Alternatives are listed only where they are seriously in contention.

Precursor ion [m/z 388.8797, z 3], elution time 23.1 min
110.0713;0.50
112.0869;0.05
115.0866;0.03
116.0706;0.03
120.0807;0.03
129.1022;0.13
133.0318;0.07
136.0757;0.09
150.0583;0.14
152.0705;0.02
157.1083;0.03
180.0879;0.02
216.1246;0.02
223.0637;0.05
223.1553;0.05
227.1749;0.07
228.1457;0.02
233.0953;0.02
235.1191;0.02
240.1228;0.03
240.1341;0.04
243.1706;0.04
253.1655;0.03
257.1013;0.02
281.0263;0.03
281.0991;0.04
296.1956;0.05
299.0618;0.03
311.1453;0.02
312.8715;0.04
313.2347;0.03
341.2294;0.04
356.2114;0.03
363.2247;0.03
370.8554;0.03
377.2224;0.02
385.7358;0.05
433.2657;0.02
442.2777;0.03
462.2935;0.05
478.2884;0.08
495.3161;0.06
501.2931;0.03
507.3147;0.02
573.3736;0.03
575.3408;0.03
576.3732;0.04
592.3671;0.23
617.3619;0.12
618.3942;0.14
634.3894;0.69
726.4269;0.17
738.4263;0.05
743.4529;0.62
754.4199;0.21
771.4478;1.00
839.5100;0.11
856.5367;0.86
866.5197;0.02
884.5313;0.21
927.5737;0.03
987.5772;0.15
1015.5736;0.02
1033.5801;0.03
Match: RALHRHIMM
Est. probability: 0.99
Mods: none; Monoisotopic mass: 1163.6168 Da; Bond coverage: 7 of 8; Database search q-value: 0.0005; Protein match: G protein pathway suppressor 2 (GPS2, Q13227); Protein positions: 16-24; Species: Homo sapiens; Precursor neutral mass: 1163.617 Da
What each peak is:
| m/z | ion |
|---|---|
| 110.0713 | immonium H |
| 112.0869 | immonium R-NH3 |
| 150.0583 | y1 |
| 228.1457 | b2 |
| 281.0991 | y2 |
| 313.2347 | a3 |
| 341.2294 | b3 |
| 377.2224 | b6-H2O^2+ |
| 478.2884 | b4 |
| 617.3619 | b5-NH3 |
| 634.3894 | b5 |
| 743.4529 | a6 |
| 754.4199 | b6-NH3 |
| 771.4478 | b6 |
| 856.5367 | a7 |
| 866.5197 | b7-H2O |
| 884.5313 | b7 |
| 987.5772 | a8 |
| 1015.5736 | b8 |

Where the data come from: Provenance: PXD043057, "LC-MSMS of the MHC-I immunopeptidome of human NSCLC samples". The sample comes from Homo sapiens. The sample: material: lung tumor tissue; clinical group: non-small cell lung carcinoma; extract: MHC class I immunoprecipitation (W6/32), eluted peptides. Take into account that no protease digestion was applied to these peptides. Instrument = orbitrap.